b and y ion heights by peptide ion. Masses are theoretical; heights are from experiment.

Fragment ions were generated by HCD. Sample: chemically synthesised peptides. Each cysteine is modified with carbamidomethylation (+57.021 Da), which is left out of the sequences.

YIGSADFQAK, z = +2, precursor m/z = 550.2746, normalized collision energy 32
- 147.113 , 1 y(1)
- 218.150 , 4 y(2)
- 277.155 , 12 b(2)
- 334.176 , 2 b(3)
- 346.208 , 6 y(3)
- 468.743 , 1 y(9) 2+
- 493.277 , 12 y(4)
- 607.272 , 1 b(6)
- 608.304 , 6 y(5)
- 679.341 , 7 y(6)
- 766.373 , 7 y(7)
- 823.394 , 100 y(8)
- 936.479 , 8 y(9)

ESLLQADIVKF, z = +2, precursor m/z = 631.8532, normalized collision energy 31
- 166.086 , 11 y(1)
- 217.082 , 30 b(2)
- 294.181 , 100 y(2)
- 330.166 , 39 b(3)
- 393.250 , 26 y(3)
- 410.732 , 3 y(7) 2+
- 443.250 , 7 b(4)
- 467.274 , 5 y(8) 2+
- 506.334 , 11 y(4)
- 523.816 , 1 y(9) 2+
- 571.309 , 3 b(5)
- 621.361 , 15 y(5)
- 642.346 , 1 b(6)
- 692.398 , 42 y(6)
- 757.373 , 4 b(7)
- 820.456 , 45 y(7)
- 870.457 , 2 b(8)
- 933.540 , 31 y(8)
- 969.525 , 1 b(9)
- 1046.625 , 8 y(9)
- 1133.656 , 2 y(10)

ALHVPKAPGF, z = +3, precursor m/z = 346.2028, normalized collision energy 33
- 166.086 , 48 y(1)
- 185.128 , 2 b(2)
- 223.108 , 7 y(2)
- 320.160 , 12 y(3)
- 322.187 , 100 b(3)
- 323.705 , 3 b(6) 2+
- 359.224 , 4 b(7) 2+
- 391.198 , 3 y(4)
- 421.256 , 30 b(4)
- 518.309 , 2 b(5)
- 519.293 , 3 y(5)
- 616.345 , 3 y(6)
- 646.404 , 2 b(6)
- 717.441 , 3 b(7)

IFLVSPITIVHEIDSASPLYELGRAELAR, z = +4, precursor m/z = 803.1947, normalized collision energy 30
- 175.119 , 2 y(1)
- 261.160 , 92 b(2)
- 280.164 , 1 y(5) 2+
- 359.240 , 2 y(3)
- 374.244 , 44 b(3)
- 443.267 , 3 y(8) 2+
- 463.261 , 1 y(12) 3+
- 473.312 , 7 b(4)
- 559.320 , 1 y(5)
- 560.344 , 3 b(5)
- 589.320 , 1 y(10) 2+
- 694.388 , 3 y(12) 2+
- 709.699 , 3 y(19) 3+
- 737.904 , 1 y(13) 2+
- 742.722 , 1 y(20) 3+
- 773.423 , 1 y(14) 2+
- 780.417 , 2 y(21) 3+
- 814.099 , 8 y(22) 3+
- 816.939 , 12 y(15) 2+
- 851.794 , 3 y(23) 3+
- 874.452 , 6 y(16) 2+
- 884.145 , 66 y(24) 3+
- 884.486 , 98 b(24) 3+
- 908.165 , 2 b(25) 3+
- 913.156 , 100 y(25) 3+
- 930.994 , 10 y(17) 2+
- 946.178 , 52 y(26) 3+
- 983.873 , 58 y(27) 3+
- 995.516 , 9 y(18) 2+
- 1032.896 , 8 y(28) 3+
- 1064.045 , 18 y(19) 2+
- 1113.579 , 11 y(20) 2+
- 1170.121 , 3 y(21) 2+
- 1220.645 , 3 y(22) 2+
- 1277.187 , 1 y(23) 2+
- 1325.714 , 3 y(24) 2+
- 1326.226 , 3 b(24) 2+
- 1369.230 , 2 y(25) 2+
- 1418.764 , 1 y(26) 2+

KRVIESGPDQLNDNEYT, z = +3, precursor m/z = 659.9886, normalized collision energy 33
- 120.066 , 100 y(1)
- 283.129 , 52 y(2)
- 385.730 , 10 b(7) 2+
- 491.769 , 39 b(9) 2+
- 497.356 , 13 b(4)
- 555.799 , 46 b(10) 2+
- 612.341 , 28 b(11) 2+
- 626.398 , 23 b(5)
- 669.362 , 29 b(12) 2+
- 726.876 , 31 b(13) 2+
- 770.452 , 31 b(7)
- 783.897 , 30 b(14) 2+
- 848.418 , 67 b(15) 2+
- 982.532 , 30 b(9)
- 1110.590 , 13 b(10)
- 1223.674 , 11 b(11)

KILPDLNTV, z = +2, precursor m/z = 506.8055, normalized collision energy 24
- 118.086 , 23 y(1)
- 219.134 , 39 y(2)
- 242.186 , 8 b(2)
- 333.177 , 7 y(3)
- 340.721 , 1 b(6) 2+
- 355.270 , 100 b(3)
- 397.742 , 6 b(7) 2+
- 446.261 , 1 y(4)
- 448.266 , 44 b(8) 2+
- 452.323 , 2 b(4)
- 561.288 , 1 y(5)
- 567.350 , 13 b(5)
- 658.341 , 84 y(6)
- 680.434 , 24 b(6)
- 771.425 , 7 y(7)
- 794.477 , 46 b(7)
- 884.509 , 1 y(8)
- 895.525 , 31 b(8)

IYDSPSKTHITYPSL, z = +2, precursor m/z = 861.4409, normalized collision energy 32
- 110.071 , 4 immonium H
- 132.102 , 1 y(1)
- 219.134 , 13 y(2)
- 277.155 , 15 b(2)
- 316.187 , 100 y(3)
- 392.182 , 10 b(3)
- 479.250 , 16 y(4)
- 515.254 , 11 b(9) 2+
- 571.796 , 2 b(10) 2+
- 622.320 , 10 b(11) 2+
- 665.854 , 1 y(12) 2+
- 703.851 , 5 b(12) 2+
- 752.378 , 2 b(13) 2+
- 795.894 , 1 b(14) 2+
- 804.899 , 4 y(14) 2+
- 892.441 , 3 b(8)
- 931.488 , 1 y(8)
- 1029.500 , 11 b(9)
- 1142.584 , 10 b(10)
- 1243.632 , 17 b(11)
- 1243.668 , 17 y(11)
- 1330.700 , 2 y(12)
- 1406.695 , 19 b(12)
- 1445.727 , 5 y(13)

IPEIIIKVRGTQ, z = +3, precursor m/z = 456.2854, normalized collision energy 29
- 147.076 , 2 y(1)
- 211.144 , 1 b(2)
- 248.124 , 1 y(2)
- 280.661 , 1 y(5) 2+
- 305.146 , 1 y(3)
- 340.187 , 18 b(3)
- 344.709 , 2 y(6) 2+
- 401.251 , 3 y(7) 2+
- 453.271 , 12 b(4)
- 457.793 , 4 y(8) 2+
- 461.247 , 3 y(4)
- 514.335 , 17 y(9) 2+
- 560.315 , 11 y(5)
- 566.355 , 4 b(5)
- 578.856 , 16 y(10) 2+
- 627.382 , 100 y(11) 2+
- 688.410 , 14 y(6)
- 801.494 , 16 y(7)
- 914.578 , 10 y(8)
- 1027.662 , 4 y(9)
- 1156.705 , 1 y(10)

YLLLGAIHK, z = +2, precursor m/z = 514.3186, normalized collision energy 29
- 147.113 , 4 y(1)
- 277.155 , 73 b(2)
- 284.172 , 18 y(2)
- 319.703 , 2 y(6) 2+
- 376.245 , 14 y(7) 2+
- 390.239 , 24 b(3)
- 397.256 , 3 y(3)
- 432.787 , 7 y(8) 2+
- 468.293 , 3 y(4)
- 503.323 , 1 b(4)
- 525.314 , 52 y(5)
- 631.381 , 2 b(6)
- 638.398 , 54 y(6)
- 744.465 , 1 b(7)
- 751.482 , 100 y(7)
- 864.567 , 11 y(8)
- 881.524 , 2 b(8)